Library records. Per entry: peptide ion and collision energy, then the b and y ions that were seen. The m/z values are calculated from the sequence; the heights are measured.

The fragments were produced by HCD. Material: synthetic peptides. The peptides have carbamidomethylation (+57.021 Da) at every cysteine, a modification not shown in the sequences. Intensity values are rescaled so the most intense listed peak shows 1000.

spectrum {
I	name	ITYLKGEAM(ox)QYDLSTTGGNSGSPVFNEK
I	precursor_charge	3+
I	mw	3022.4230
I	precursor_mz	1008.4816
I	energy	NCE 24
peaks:
    147.113:91 y(1)
    215.139:194 b(2)
    276.155:190 y(2)
    367.198:32 y(6)²⁺
    378.202:265 b(3)
    390.198:557 y(3)
    491.286:203 b(4)
    512.263:34 b(9)²⁺
    537.267:842 y(4)
    539.762:17 y(10)²⁺
    568.273:19 y(11)²⁺
    576.292:124 b(10)²⁺
    596.783:40 y(12)²⁺
    619.381:89 b(5)
    636.335:51 y(5)
    647.307:149 y(13)²⁺
    657.824:104 b(11)²⁺
    697.831:154 y(14)²⁺
    715.337:803 b(12)²⁺
    733.388:1000 y(6)
    741.347:134 y(15)²⁺
    771.879:237 b(13)²⁺
    797.889:70 y(16)²⁺
    805.445:175 b(7)
    815.395:150 b(14)²⁺
    820.420:221 y(7)
    865.919:28 b(15)²⁺
    876.483:153 b(8)
    877.441:585 y(8)
    916.443:54 b(16)²⁺
    944.953:35 b(17)²⁺
    964.473:451 y(9)
    973.464:86 b(18)²⁺
    1000.963:43 y(19)²⁺
    1023.518:134 b(9)
    1030.486:71 b(19)²⁺
    1074.002:68 b(20)²⁺
    1074.481:199 y(20)²⁺
    1078.516:199 y(10)
    1135.538:366 y(11)
    1146.028:45 b(22)²⁺
    1151.577:146 b(10)
    1174.521:59 y(22)²⁺
    1192.559:817 y(12)
    1194.555:197 b(23)²⁺
    1293.607:383 y(13)
    1314.640:101 b(11)
    1317.623:31 b(25)²⁺
    1323.621:67 y(25)²⁺
    1394.655:210 y(14)
    1429.667:188 b(12)
    1481.687:214 y(15)
    1542.751:127 b(13)
    1629.783:65 b(14)
    1709.798:43 y(17)
}

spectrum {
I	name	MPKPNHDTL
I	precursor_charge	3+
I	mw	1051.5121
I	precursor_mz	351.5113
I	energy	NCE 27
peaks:
    132.102:354 y(1)
    229.101:23 b(2)
    233.150:111 y(2)
    348.669:19 y(6)²⁺
    357.195:24 b(3)
    410.692:262 b(7)²⁺
    412.717:64 y(7)²⁺
    461.243:715 y(8)²⁺
    485.235:151 y(4)
    599.278:52 y(5)
    696.331:1000 y(6)
    824.426:92 y(7)
}

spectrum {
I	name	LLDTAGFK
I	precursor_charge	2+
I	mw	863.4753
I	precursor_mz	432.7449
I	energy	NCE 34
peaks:
    147.113:306 y(1)
    227.175:140 b(2)
    294.181:150 y(2)
    351.203:286 y(3)
    422.240:187 y(4)
    523.287:284 y(5)
    638.314:1000 y(6)
    751.398:631 y(7)
}

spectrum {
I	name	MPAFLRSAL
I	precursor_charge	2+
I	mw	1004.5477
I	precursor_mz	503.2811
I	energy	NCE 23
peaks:
    132.102:43 y(1)
    203.139:6 y(2)
    229.101:94 b(2)
    290.171:6 y(3)
    300.138:101 b(3)
    353.716:4 y(6)²⁺
    358.699:6 b(6)²⁺
    389.235:27 y(7)²⁺
    402.215:9 b(7)²⁺
    437.761:1000 y(8)²⁺
    446.272:47 y(4)
    447.206:39 b(4)
    559.356:130 y(5)
    560.290:9 b(5)
    706.425:173 y(6)
    716.391:13 b(6)
    777.462:325 y(7)
    803.423:7 b(7)
    874.515:407 y(8)
}

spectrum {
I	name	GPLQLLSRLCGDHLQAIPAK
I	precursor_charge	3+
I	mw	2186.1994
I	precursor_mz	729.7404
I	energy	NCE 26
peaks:
    147.113:243 y(1)
    155.081:170 b(2)
    218.150:55 y(2)
    268.166:110 b(3)
    315.203:1000 y(3)
    396.224:94 b(4)
    428.287:30 y(4)
    433.266:16 b(8)²⁺
    439.266:150 y(8)²⁺
    496.780:17 y(9)²⁺
    499.324:23 y(5)
    509.308:77 b(5)
    622.392:27 b(6)
    627.382:101 y(6)
    655.848:18 b(12)²⁺
    739.898:66 y(13)²⁺
    740.466:75 y(7)
    780.919:166 b(14)²⁺
    783.414:188 y(14)²⁺
    839.956:356 y(15)²⁺
    844.949:211 b(15)²⁺
    880.467:523 b(16)²⁺
    896.499:375 y(16)²⁺
    937.009:929 b(17)²⁺
    960.528:288 y(17)²⁺
    1017.070:154 y(18)²⁺
    1021.054:166 b(19)²⁺
    1310.688:54 b(12)
}

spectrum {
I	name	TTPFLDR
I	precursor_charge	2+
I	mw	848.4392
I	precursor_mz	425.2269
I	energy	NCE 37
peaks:
    175.119:795 y(1)
    300.155:262 b(3)
    550.298:1000 y(4)
}

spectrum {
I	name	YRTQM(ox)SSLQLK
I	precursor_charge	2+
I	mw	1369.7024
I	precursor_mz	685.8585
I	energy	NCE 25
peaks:
    147.113:637 y(1)
    260.197:958 y(2)
    320.172:73 b(2)
    388.255:268 y(3)
    435.692:69 b(7)²⁺
    492.234:76 b(8)²⁺
    501.340:101 y(4)
    556.264:705 b(9)²⁺
    612.806:460 b(10)²⁺
    696.313:79 b(5)
    870.377:208 b(7)
    983.461:537 b(8)
    1051.545:108 y(9)
    1111.520:1000 b(9)
    1224.604:868 b(10)
}